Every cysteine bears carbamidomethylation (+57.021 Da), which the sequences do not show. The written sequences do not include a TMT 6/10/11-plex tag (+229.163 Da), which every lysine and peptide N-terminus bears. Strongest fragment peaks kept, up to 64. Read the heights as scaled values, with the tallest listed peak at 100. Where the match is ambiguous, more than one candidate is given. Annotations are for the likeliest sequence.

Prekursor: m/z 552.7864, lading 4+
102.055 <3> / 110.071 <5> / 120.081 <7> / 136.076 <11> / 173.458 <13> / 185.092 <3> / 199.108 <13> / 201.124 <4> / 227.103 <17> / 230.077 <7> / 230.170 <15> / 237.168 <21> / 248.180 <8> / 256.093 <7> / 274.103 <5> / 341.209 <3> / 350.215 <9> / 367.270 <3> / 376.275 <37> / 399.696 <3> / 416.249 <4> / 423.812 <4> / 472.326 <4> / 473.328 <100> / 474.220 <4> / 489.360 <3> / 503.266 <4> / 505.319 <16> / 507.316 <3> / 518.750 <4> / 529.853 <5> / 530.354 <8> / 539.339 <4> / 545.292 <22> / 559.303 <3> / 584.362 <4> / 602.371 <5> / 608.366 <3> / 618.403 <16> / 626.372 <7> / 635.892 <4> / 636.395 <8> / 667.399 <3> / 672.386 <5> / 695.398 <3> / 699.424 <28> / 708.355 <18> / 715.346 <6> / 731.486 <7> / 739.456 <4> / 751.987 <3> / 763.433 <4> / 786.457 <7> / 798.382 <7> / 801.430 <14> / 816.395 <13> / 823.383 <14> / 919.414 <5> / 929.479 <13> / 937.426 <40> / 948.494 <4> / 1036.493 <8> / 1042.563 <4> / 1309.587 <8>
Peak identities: 102.055: imm E, 136.076: imm Y, 185.092: int. SP, 199.108: int. PE-CO, 201.124: int. LS, 227.103: int. PE, 230.077: int. N(deam)N, 230.170: cleaved tag, 237.168: y2^2, 256.093: int. GTD-H2O, 274.103: int. GTD, 341.209: y4-H2O^2, 350.215: y4^2, 376.275: y1, 416.249: b1, 473.328: y2, 545.292: b2, 584.362: y3-H2O, 602.371: y3, 699.424: y4, 708.355: b3, 786.457: y5, 823.383: b4, 919.414: b5-H2O, 937.426: b5, 1036.493: b6, 1309.587: b9
Putative IDs:
* WEYN(deam)NVGTDLSPEPK (95%)
Mods: deamidation on N4
Precursor error: +0.6 ppm
Bonds covered: 12 of 14
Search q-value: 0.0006
Measured neutral mass: 2207.116 Da

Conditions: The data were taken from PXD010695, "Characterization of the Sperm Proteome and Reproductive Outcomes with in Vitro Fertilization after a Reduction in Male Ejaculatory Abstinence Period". organism=Homo sapiens. Sample details: material: sperm from semen; clinical group: normal. Cleavage enzyme: trypsin. Data were collected with HCD fragmentation on Orbitrap Fusion.